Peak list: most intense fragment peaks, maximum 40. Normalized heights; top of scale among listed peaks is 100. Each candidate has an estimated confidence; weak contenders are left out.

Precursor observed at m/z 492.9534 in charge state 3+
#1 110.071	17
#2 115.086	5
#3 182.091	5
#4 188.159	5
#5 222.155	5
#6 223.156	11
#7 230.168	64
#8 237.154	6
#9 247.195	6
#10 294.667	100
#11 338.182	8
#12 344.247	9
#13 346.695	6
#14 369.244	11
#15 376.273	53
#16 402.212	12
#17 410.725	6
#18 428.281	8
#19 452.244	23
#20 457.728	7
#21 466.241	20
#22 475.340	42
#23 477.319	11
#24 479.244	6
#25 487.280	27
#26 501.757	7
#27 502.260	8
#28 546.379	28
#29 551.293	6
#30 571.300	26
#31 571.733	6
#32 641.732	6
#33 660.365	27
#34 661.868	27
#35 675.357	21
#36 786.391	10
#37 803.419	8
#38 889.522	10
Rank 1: (tmt)-RSDSQQAVK(tmt)
Estimated confidence: very high, 99%
Also possible: none found
Formula: C56[13C]8H111N17[15N]2O20
Precursor mass error: -5.3 ppm
Bonds covered: 7 of 8
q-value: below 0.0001
Precursor neutral mass: 1475.838 Da
Labelled peaks:
mz,ion
376.273,y(1)
475.340,y(2)
546.379,y(3)
889.522,y(6)
237.154,b(2)++
294.667,b(3)++
675.357,b(4)
338.182,b(4)++
803.419,b(5)
402.212,b(5)++
466.241,b(6)++
501.757,b(7)++
551.293,b(8)++
571.300,b(3)-NH3
786.391,b(5)-NH3
457.728,b(6)-NH3++
487.280,parent-NH3+++
230.168,whole tag
502.260,b(7)++ M+1

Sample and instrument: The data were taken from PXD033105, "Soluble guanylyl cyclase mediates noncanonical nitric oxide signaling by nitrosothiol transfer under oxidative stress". Species in the dataset: Mus musculus and Rattus norvegicus. Proteins digested with trypsin, TMT 10-plex labelled, pooled, high-pH RP fractionated; biotinylated (formerly S-nitrosated) peptides enriched by avidin affinity; nano-LC C18 on Orbitrap, data-dependent CID MS/MS. Digestion was done with trypsin. The mass spectrometer used for acquisition was Q Exactive HF.